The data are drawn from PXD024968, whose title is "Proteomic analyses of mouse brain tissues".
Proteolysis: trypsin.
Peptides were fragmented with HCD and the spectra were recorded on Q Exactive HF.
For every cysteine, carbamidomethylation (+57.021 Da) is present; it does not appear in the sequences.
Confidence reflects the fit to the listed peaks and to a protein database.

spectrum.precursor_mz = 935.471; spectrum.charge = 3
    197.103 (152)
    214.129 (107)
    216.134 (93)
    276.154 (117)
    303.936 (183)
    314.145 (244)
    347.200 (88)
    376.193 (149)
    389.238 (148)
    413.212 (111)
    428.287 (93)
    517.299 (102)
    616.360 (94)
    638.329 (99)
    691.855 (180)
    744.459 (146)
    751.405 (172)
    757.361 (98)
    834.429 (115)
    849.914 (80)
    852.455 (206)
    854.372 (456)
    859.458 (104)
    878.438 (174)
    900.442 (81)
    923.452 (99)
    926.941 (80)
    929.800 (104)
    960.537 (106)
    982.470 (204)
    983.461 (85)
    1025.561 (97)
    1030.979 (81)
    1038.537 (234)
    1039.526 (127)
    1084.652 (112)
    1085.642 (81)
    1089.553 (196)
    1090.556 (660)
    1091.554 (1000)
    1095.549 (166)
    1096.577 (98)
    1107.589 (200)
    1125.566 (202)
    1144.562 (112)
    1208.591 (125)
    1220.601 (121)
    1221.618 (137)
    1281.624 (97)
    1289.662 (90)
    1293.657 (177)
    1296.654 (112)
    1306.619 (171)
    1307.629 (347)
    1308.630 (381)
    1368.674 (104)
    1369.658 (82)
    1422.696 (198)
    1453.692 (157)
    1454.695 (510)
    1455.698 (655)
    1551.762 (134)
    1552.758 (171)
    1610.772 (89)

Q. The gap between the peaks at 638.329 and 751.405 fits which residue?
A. The spacing of 113.076 matches leucine or isoleucine (L/I), whose residue mass is 113.084.

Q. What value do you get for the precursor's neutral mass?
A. 2803.391 Da, i.e. (m/z − 1.00728) × 3.

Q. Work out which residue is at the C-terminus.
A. Lysine (K)

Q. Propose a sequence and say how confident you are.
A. GRPTPEITWSKEEGEFTDKVQIEK, 99%

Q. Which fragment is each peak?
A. 197.103 -> b2-NH3, 214.129 -> b2, 276.154 -> y2, 389.238 -> y3, 517.299 -> y4, 616.360 -> y5, 638.329 -> b6, 691.855 -> b12^2+, 744.459 -> y6, 751.405 -> b7, 852.455 -> b8, 929.800 -> precursor-NH3^3+, 960.537 -> y8, 1030.979 -> b18^2+, 1038.537 -> b9, 1107.589 -> y9, 1125.566 -> b10, 1144.562 -> b20^2+, 1208.591 -> b21^2+, 1293.657 -> y11, 1422.696 -> y12, 1551.762 -> y13, 1552.758 -> y13 isotope
Likely also present: DSVSLSWLKPEHDGGSR/2 at m/z 935.46, with 376.193 -> y4, 854.372 -> y8, 982.470 -> y9, 1095.549 -> y10, 1281.624 -> y11